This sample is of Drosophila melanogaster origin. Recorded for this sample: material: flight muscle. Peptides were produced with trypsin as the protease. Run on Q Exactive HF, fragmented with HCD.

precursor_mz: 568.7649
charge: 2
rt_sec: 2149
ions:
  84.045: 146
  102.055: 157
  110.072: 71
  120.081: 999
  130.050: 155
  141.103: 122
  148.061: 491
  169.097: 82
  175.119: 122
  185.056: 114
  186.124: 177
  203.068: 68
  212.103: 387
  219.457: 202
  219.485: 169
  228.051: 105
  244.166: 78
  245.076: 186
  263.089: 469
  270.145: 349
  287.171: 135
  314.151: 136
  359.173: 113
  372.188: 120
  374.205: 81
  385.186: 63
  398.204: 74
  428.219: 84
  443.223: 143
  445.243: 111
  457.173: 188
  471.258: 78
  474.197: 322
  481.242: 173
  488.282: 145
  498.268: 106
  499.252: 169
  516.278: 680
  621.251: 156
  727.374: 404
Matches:
- TK[+57.0215]SAAPNFDE: fair, 70%
Precursor neutral mass: 1135.515 Da
Annotated peaks:
120.081,imm F
516.278,b5
148.061,y1
263.089,y2
727.374,b7
212.103,internal PN
270.145,b2-NH3
474.197,internal PNFD
245.076,y2-H2O
499.252,b5-NH3
102.055,imm E
621.251,y5
130.050,y1-H2O
84.045,imm E-H2O
488.282,a5
287.171,b2
141.103,internal AP-CO
359.173,internal PNF
445.243,b4
498.268,b5-H2O
428.219,b4-NH3
169.097,internal AP
374.205,b3